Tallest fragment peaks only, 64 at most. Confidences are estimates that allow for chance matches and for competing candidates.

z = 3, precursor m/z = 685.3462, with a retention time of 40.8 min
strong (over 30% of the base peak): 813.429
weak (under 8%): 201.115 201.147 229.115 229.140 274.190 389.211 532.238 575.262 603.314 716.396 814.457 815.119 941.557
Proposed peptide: IDFSSIFGM(ox)VQPIVDDVR [90%]
Mods: oxidation on M9
Chemical formula: C92H144N22O29S
Monoisotopic mass: 2053.0190 Da
Precursor mass error: -1.1 ppm
Organism: Corchorus olitorius
Neutral mass: 2053.017 Da
Stretches of unproven order: I1-D2, F3-Q11, V14-D15, V17-R18
Explained peaks: 229.115 -> b2, 274.190 -> y2, 389.211 -> y3, 532.238 -> b5-H2O, 603.314 -> y5, 716.396 -> y6, 813.429 -> y7

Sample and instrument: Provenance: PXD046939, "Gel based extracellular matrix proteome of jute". Source species: Corchorus olitorius. The study builds a reference extracellular matrix (cell wall) proteome of jute seedlings, the stem-rot-susceptible cultivar O-4. The ECM fraction was purified by mechanical disruption and CaCl2 extraction, checked for purity against crude extract and supernatants on 1-D gels, and gel bands of the enriched fraction were identified by LC-MS/MS in three biological replicates. Sample details: strain: O-4; material: seedling. Peptides were produced with trypsin as the protease. The instrument in this experiment was TripleTOF 6600.